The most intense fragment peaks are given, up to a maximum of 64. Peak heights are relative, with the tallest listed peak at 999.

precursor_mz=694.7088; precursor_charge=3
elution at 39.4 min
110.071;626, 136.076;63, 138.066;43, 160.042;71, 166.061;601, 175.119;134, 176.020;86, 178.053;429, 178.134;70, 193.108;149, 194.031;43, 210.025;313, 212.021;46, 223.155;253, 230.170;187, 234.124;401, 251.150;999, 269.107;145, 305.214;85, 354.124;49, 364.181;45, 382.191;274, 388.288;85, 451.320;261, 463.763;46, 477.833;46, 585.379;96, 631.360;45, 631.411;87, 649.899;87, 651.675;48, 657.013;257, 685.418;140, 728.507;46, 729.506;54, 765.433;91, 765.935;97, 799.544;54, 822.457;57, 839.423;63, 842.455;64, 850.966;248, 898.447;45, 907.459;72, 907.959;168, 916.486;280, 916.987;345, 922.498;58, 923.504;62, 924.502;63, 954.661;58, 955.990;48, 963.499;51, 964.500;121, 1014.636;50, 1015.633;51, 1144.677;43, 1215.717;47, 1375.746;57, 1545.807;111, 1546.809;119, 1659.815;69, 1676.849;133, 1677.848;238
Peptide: IHMGNC(cam)AENTAK(tmtpro)K(tmtpro) [very strong]
Molecular formula: C75[13C]14H150N22[15N]4O26S2
Mass error: +1.9 ppm
Share of listed intensity explained: 49%
Bonds covered: 10 of 12
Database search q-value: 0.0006
Organism: Mus musculus
Neutral mass: 2081.105 Da
Residues whose order the peaks leave open: N9-T10, A11-K12
Fragment annotation: Imm-H at 110.071, a2 at 223.155, b2 at 251.150, internal HM at 269.107, cleaved tag at 305.214, b3-H2O at 364.181, b3 at 382.191, y1 at 451.320, y3^2+ at 477.833, y5^2+ at 585.379, y6^2+ at 649.899, y12^3+ at 657.013, y7^2+ at 685.418, y8^2+ at 765.433, y8^2+ iso1 at 765.935, y9^2+ at 822.457, y10-NH3^2+ at 842.455, y10^2+ at 850.966, y11^2+ at 916.486, y11^2+ iso1 at 916.987, y3 at 954.661

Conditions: Species listed for the study: Acyrthosiphon pisum and Mus musculus. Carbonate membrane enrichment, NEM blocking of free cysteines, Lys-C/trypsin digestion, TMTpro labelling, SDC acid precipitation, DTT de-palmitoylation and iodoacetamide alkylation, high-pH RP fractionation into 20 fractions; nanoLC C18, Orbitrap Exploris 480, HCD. Sample conditions: material: tissue membrane protein fraction (pooled TMT mix of six tissues); tmt channels: kidney, heart, brain, liver, brown adipose tissue, white adipose tissue (2 replicates each), tissue mixture; extract: SDC-ACE enriched de-palmitoylated peptides; method: TMTpro labelling, high pH RP fractionation, Orbitrap Exploris 480, HCD; fraction: high pH fraction 04. Enzymatic digestion was performed using trypsin. Which fragmentation method? HCD.